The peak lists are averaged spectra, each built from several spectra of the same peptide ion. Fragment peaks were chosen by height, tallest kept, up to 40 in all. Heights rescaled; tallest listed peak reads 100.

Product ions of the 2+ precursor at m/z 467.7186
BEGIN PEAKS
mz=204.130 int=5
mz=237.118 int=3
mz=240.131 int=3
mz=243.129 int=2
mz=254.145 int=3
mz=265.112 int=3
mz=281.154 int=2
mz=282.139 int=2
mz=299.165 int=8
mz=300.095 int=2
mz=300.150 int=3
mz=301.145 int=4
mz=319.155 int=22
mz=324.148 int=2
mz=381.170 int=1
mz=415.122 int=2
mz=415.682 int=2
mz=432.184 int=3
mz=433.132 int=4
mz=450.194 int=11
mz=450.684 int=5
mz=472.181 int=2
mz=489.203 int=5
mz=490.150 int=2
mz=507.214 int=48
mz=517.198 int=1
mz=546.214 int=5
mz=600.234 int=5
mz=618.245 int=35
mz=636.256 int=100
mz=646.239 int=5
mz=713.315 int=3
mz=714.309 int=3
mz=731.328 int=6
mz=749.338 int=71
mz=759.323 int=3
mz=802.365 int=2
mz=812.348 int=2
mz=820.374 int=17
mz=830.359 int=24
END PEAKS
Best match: NAIEGMN(deam)GK
Certainty: 0.99
Elemental formula: C37H63N11O15S
Intensity explained: 80%
Species: Zea mays
Fragment assignments: 636.256 (y6), 749.338 (y7), 507.214 (y5), 618.245 (y6-H2O), 319.155 (y3), 820.374 (y8), 450.194 (y4), 299.165 (b3), 731.328 (y7-H2O), 204.130 (y2), 433.132 (int EGMN(deam)), 301.145 (y3-H2O), 300.150 (int IEG), 432.184 (y4-H2O), 282.139 (b3-NH3), 802.365 (y8-H2O), 281.154 (b3-H2O), 243.129 (int IE)

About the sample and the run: Sample from Zea mays. Tandem mass spectra were obtained by CID.